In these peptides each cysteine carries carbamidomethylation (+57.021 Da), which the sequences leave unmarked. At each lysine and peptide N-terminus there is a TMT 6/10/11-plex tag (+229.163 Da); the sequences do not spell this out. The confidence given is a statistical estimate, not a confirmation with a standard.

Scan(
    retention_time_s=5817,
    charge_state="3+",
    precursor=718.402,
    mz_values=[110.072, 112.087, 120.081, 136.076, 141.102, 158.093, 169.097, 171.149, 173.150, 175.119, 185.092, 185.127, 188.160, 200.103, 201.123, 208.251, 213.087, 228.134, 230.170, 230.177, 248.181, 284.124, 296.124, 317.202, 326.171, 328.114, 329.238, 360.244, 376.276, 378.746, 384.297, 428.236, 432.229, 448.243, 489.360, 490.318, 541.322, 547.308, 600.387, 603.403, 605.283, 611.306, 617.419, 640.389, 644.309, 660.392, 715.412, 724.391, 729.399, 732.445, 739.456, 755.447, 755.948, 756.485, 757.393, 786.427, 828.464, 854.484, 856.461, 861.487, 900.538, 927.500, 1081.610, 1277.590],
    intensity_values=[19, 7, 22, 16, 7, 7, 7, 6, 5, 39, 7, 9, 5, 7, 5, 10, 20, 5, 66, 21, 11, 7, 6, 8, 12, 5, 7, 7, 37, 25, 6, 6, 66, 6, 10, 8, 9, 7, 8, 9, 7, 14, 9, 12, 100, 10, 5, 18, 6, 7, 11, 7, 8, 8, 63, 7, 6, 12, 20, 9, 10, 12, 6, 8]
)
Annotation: y1 +R at 175.12, y6 at 756.49, y6^2 at 378.75, y13^2 at 755.45, y15^2 +PD at 861.49, b1 +S at 317.20, b2 +D at 432.23, b4 +PD at 644.31, b5 +L at 757.39, b6 +V at 856.46, b7 +A at 927.50, y1-17 at 158.09, y3-17 at 428.24, y4-17 at 541.32, y5-17 at 640.39, y6-17 at 739.46, y7-17 at 854.48, y9-17 at 1081.61, a5 at 729.40, a6 at 828.46, DP-28 internal at 185.09, AQ internal at 200.10, DP internal at 213.09, NI internal at 228.13, PDL internal at 326.17, DPD internal at 328.11, Imm-R-17 at 112.09, cleaved tag at 230.17, y13^2 13C at 755.95
First choice: SDPDLVAQNIDVVLNRR, probability 99%
PTMs: only the fixed ones; Molecular formula: C89[13C]4H158N27[15N]O30; Explained intensity: 62%; Cleavages seen: 8 of 16; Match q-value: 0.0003

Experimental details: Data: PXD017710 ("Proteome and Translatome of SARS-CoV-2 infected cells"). This one is from Homo sapiens. Conditions of this sample: run type: fraction series; material: cells; fraction: 5. The proteins underwent trypsin digestion. MS/MS on Q Exactive HF, fragmentation by HCD.